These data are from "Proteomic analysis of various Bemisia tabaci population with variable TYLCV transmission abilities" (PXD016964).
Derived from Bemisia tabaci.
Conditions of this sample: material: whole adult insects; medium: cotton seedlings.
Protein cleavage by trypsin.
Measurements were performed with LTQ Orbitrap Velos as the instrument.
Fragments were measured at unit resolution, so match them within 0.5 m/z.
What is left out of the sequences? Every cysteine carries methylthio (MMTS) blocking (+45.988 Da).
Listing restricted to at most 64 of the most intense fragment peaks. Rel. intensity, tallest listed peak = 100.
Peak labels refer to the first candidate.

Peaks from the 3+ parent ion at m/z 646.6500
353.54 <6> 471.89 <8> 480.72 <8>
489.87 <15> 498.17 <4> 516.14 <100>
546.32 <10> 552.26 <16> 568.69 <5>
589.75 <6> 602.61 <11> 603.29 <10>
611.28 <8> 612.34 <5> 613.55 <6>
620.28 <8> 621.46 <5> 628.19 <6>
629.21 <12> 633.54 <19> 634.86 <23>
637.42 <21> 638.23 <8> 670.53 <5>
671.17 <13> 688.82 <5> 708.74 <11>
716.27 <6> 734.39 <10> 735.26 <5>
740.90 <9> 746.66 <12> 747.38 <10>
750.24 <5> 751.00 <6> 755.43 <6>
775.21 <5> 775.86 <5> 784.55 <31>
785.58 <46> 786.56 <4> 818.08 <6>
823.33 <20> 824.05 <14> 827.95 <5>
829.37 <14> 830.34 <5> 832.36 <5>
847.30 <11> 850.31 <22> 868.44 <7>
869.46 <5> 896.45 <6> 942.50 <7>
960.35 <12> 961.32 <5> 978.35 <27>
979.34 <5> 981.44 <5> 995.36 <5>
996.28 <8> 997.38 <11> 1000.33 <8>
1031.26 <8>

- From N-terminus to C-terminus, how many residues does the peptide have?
  The peptide has 17 residues.

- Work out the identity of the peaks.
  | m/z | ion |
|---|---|
| 471.89 | b9-H2O(2+) |
| 489.87 | y8(2+) |
| 516.14 | y4-NH3 |
| 546.32 | y9(2+) |
| 602.61 | b11(2+) or y10(2+) |
| 620.28 | y5 |
| 734.39 | b7 |
| 740.90 | y12(2+) |
| 784.55 | y13(2+) |
| 829.37 | b8-H2O |
| 830.34 | b8-H2O 13C |
| 847.30 | b8 |
| 850.31 | y7 |
| 942.50 | b9-H2O |
| 960.35 | b9 or y8-H2O |
| 978.35 | y8 |
| 979.34 | y8 13C |

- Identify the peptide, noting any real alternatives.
  1. EAGLSYILIQDDSQEEK: 0.99

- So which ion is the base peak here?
  For m/z 516.14, the assignment is y4-NH3: the last 4 residues (QEEK), charge 1+ after loss of ammonia.

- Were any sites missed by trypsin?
  Missed sites: 0.

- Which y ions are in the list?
  y5, y7, y8, y9, y12 and y13.